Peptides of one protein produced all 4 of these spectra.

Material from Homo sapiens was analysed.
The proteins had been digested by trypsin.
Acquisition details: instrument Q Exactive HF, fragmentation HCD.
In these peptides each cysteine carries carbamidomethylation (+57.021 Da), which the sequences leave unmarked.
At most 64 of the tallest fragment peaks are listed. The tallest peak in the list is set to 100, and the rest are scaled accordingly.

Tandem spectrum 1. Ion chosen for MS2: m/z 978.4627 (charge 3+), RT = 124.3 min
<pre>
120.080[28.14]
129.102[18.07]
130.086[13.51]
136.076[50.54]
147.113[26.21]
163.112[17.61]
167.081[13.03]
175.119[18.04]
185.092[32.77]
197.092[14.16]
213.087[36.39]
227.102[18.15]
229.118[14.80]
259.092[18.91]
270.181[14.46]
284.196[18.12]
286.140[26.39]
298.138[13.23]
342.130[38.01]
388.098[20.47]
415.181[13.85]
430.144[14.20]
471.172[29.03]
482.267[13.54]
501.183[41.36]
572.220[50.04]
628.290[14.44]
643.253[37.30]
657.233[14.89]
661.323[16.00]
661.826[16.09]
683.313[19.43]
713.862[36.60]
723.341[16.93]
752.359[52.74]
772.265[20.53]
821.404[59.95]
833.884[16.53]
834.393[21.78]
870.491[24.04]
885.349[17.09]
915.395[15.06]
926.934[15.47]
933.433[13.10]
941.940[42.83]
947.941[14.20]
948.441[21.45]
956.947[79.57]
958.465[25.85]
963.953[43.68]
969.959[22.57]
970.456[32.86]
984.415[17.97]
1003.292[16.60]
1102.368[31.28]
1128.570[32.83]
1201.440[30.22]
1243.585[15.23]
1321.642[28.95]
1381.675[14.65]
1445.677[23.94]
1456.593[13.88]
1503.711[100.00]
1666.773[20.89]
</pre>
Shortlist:
  DPEEQ(+0.98)GDIVVALYPYDGIHPDDLSFK - 0.95
Ion assignments:
<pre>
120.080[28.14] "imm F"
129.102[18.07] "y1-H2O"
130.086[13.51] "y1-NH3"
136.076[50.54] "imm Y"
147.113[26.21] "y1"
163.112[17.61] "?"
167.081[13.03] "?"
175.119[18.04] "?"
185.092[32.77] "a2"
197.092[14.16] "?"
213.087[36.39] "b2"
227.102[18.15] "?"
229.118[14.80] "?"
259.092[18.91] "?"
270.181[14.46] "int(VVA)"
284.196[18.12] "int(VAL)"
286.140[26.39] "int(GDI)"
298.138[13.23] "?"
342.130[38.01] "b3"
388.098[20.47] "?"
415.181[13.85] "int(Q(+0.98)GDI)"
430.144[14.20] "?"
471.172[29.03] "b4"
482.267[13.54] "?"
501.183[41.36] "?"
572.220[50.04] "?"
628.290[14.44] "?"
643.253[37.30] "?"
657.233[14.89] "b6"
661.323[16.00] "?"
661.826[16.09] "?"
683.313[19.43] "int(PYDGIH)"
713.862[36.60] "?"
723.341[16.93] "?"
752.359[52.74] "y13++"
772.265[20.53] "b7"
821.404[59.95] "y7"
833.884[16.53] "y14++"
834.393[21.78] "y14++ isotope"
870.491[24.04] "?"
885.349[17.09] "b8"
915.395[15.06] "?"
926.934[15.47] "?"
933.433[13.10] "?"
941.940[42.83] "?"
947.941[14.20] "?"
948.441[21.45] "?"
956.947[79.57] "?"
958.465[25.85] "y8"
963.953[43.68] "?"
969.959[22.57] "?"
970.456[32.86] "?"
984.415[17.97] "b9"
1003.292[16.60] "?"
1102.368[31.28] "?"
1128.570[32.83] "y10"
1201.440[30.22] "?"
1243.585[15.23] "y11"
1321.642[28.95] "?"
1381.675[14.65] "?"
1445.677[23.94] "?"
1456.593[13.88] "?"
1503.711[100.00] "y13"
1666.773[20.89] "y14"
</pre>

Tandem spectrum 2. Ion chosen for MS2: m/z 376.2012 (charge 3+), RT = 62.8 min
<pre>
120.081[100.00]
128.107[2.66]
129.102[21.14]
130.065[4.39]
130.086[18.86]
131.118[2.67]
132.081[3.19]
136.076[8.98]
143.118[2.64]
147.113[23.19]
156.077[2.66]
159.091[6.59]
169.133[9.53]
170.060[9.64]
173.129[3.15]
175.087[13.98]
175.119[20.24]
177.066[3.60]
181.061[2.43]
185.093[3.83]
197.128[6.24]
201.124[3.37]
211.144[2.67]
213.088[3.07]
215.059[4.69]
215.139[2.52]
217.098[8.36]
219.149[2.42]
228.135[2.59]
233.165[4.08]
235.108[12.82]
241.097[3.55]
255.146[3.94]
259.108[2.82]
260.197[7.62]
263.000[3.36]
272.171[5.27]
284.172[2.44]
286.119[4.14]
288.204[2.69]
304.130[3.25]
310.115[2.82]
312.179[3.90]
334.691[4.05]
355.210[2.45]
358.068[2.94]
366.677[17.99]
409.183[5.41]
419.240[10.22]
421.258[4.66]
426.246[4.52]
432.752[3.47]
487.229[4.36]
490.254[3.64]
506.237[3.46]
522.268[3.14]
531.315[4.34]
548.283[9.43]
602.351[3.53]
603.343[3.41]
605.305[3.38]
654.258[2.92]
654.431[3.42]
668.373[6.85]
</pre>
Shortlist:
  FDPVHGDVIK - 0.99
Ion assignments:
<pre>
120.081[100.00] "imm F"
128.107[2.66] "?"
129.102[21.14] "y1-H2O"
130.065[4.39] "?"
130.086[18.86] "y1-NH3"
131.118[2.67] "?"
132.081[3.19] "?"
136.076[8.98] "?"
143.118[2.64] "?"
147.113[23.19] "y1"
156.077[2.66] "?"
159.091[6.59] "?"
169.133[9.53] "?"
170.060[9.64] "?"
173.129[3.15] "?"
175.087[13.98] "?"
175.119[20.24] "?"
177.066[3.60] "?"
181.061[2.43] "?"
185.093[3.83] "?"
197.128[6.24] "?"
201.124[3.37] "?"
211.144[2.67] "?"
213.088[3.07] "?"
215.059[4.69] "?"
215.139[2.52] "?"
217.098[8.36] "?"
219.149[2.42] "?"
228.135[2.59] "?"
233.165[4.08] "?"
235.108[12.82] "a2"
241.097[3.55] "?"
255.146[3.94] "?"
259.108[2.82] "?"
260.197[7.62] "y2"
263.000[3.36] "?"
272.171[5.27] "?"
284.172[2.44] "?"
286.119[4.14] "?"
288.204[2.69] "?"
304.130[3.25] "?"
310.115[2.82] "int(HGD)"
312.179[3.90] "?"
334.691[4.05] "y6++"
355.210[2.45] "?"
358.068[2.94] "?"
366.677[17.99] "?"
409.183[5.41] "int(VHGD)"
419.240[10.22] "?"
421.258[4.66] "?"
426.246[4.52] "?"
432.752[3.47] "y8++"
487.229[4.36] "?"
490.254[3.64] "?"
506.237[3.46] "int(PVHGD)"
522.268[3.14] "?"
531.315[4.34] "y5"
548.283[9.43] "?"
602.351[3.53] "?"
603.343[3.41] "?"
605.305[3.38] "int(PVHGDV)"
654.258[2.92] "?"
654.431[3.42] "?"
668.373[6.85] "y6"
</pre>

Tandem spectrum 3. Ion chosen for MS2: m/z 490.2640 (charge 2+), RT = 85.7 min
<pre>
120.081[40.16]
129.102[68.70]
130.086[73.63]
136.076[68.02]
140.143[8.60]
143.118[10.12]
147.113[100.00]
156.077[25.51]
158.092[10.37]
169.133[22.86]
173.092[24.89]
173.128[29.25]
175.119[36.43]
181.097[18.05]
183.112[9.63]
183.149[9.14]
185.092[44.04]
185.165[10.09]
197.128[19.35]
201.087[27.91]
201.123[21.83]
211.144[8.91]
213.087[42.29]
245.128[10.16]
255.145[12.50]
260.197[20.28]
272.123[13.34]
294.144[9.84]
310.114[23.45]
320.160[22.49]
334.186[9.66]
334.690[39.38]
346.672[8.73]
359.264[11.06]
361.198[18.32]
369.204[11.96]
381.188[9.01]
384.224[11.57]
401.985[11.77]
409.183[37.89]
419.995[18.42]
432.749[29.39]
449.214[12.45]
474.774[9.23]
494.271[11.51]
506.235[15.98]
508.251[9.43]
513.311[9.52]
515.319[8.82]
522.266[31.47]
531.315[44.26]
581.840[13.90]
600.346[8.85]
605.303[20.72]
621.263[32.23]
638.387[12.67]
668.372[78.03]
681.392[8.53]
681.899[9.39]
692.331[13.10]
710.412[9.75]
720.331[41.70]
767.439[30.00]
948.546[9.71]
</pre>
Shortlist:
  DPVHGDVIK - 0.99
Ion assignments:
<pre>
120.081[40.16] "?"
129.102[68.70] "y1-H2O"
130.086[73.63] "y1-NH3"
136.076[68.02] "?"
140.143[8.60] "?"
143.118[10.12] "?"
147.113[100.00] "y1"
156.077[25.51] "?"
158.092[10.37] "?"
169.133[22.86] "int(PV-CO)"
173.092[24.89] "?"
173.128[29.25] "?"
175.119[36.43] "?"
181.097[18.05] "?"
183.112[9.63] "?"
183.149[9.14] "?"
185.092[44.04] "a2"
185.165[10.09] "?"
197.128[19.35] "int(PV)"
201.087[27.91] "?"
201.123[21.83] "?"
211.144[8.91] "?"
213.087[42.29] "b2"
245.128[10.16] "?"
255.145[12.50] "?"
260.197[20.28] "y2"
272.123[13.34] "int(GDV)"
294.144[9.84] "b3-H2O"
310.114[23.45] "int(HGD)"
320.160[22.49] "?"
334.186[9.66] "int(PVH)"
334.690[39.38] "y6++"
346.672[8.73] "?"
359.264[11.06] "y3"
361.198[18.32] "?"
369.204[11.96] "?"
381.188[9.01] "?"
384.224[11.57] "y7++"
401.985[11.77] "?"
409.183[37.89] "int(VHGD)"
419.995[18.42] "?"
432.749[29.39] "y8++"
449.214[12.45] "b4"
474.774[9.23] "?"
494.271[11.51] "?"
506.235[15.98] "b5"
508.251[9.43] "?"
513.311[9.52] "?"
515.319[8.82] "?"
522.266[31.47] "?"
531.315[44.26] "y5"
581.840[13.90] "?"
600.346[8.85] "?"
605.303[20.72] "int(PVHGDV)"
621.263[32.23] "b6"
638.387[12.67] "?"
668.372[78.03] "y6"
681.392[8.53] "?"
681.899[9.39] "?"
692.331[13.10] "a7"
710.412[9.75] "?"
720.331[41.70] "b7"
767.439[30.00] "y7"
948.546[9.71] "?"
</pre>

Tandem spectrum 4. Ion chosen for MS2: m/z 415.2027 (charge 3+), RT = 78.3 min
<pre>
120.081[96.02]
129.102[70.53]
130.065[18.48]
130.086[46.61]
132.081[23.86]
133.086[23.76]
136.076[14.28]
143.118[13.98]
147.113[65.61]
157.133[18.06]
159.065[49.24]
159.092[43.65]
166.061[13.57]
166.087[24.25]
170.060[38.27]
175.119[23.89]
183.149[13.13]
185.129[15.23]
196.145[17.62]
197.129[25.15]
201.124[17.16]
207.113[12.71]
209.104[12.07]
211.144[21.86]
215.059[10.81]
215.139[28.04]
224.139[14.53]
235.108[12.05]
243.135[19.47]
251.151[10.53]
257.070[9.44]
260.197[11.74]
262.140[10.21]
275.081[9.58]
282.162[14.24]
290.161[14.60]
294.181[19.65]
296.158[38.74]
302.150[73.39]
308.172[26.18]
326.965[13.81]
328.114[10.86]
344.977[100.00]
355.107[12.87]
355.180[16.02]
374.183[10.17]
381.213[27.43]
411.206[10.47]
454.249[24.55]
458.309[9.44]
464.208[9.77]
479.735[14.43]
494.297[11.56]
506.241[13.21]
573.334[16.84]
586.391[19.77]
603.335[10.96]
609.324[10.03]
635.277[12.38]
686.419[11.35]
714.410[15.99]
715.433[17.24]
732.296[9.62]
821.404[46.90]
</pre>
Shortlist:
  DGIHPDDLSFK - 0.99
Ion assignments:
<pre>
120.081[96.02] "imm F"
129.102[70.53] "y1-H2O"
130.065[18.48] "?"
130.086[46.61] "y1-NH3"
132.081[23.86] "?"
133.086[23.76] "?"
136.076[14.28] "?"
143.118[13.98] "?"
147.113[65.61] "y1"
157.133[18.06] "?"
159.065[49.24] "?"
159.092[43.65] "?"
166.061[13.57] "?"
166.087[24.25] "?"
170.060[38.27] "?"
175.119[23.89] "?"
183.149[13.13] "?"
185.129[15.23] "?"
196.145[17.62] "?"
197.129[25.15] "?"
201.124[17.16] "?"
207.113[12.71] "?"
209.104[12.07] "?"
211.144[21.86] "?"
215.059[10.81] "?"
215.139[28.04] "?"
224.139[14.53] "?"
235.108[12.05] "?"
243.135[19.47] "?"
251.151[10.53] "?"
257.070[9.44] "?"
260.197[11.74] "?"
262.140[10.21] "?"
275.081[9.58] "?"
282.162[14.24] "?"
290.161[14.60] "?"
294.181[19.65] "y2"
296.158[38.74] "y5-H2O++"
302.150[73.39] "?"
308.172[26.18] "int(GIH)"
326.965[13.81] "?"
328.114[10.86] "int(PDD)"
344.977[100.00] "?"
355.107[12.87] "?"
355.180[16.02] "?"
374.183[10.17] "?"
381.213[27.43] "y3"
411.206[10.47] "y7++"
454.249[24.55] "?"
458.309[9.44] "?"
464.208[9.77] "?"
479.735[14.43] "y8++"
494.297[11.56] "y4"
506.241[13.21] "?"
573.334[16.84] "?"
586.391[19.77] "?"
603.335[10.96] "?"
609.324[10.03] "y5"
635.277[12.38] "b6"
686.419[11.35] "?"
714.410[15.99] "?"
715.433[17.24] "?"
732.296[9.62] "b7-H2O"
821.404[46.90] "y7"
</pre>

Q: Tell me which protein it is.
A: Tyrosine-protein kinase Lyn (LYN, P07948).

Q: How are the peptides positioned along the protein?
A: DPEEQGDIVVALYPYDGIHPDDLSFK (60-85), DGIHPDDLSFK (75-85), FDPVHGDVIK (172-181), DPVHGDVIK (173-181).

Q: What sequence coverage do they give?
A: 36/512 residues (7%).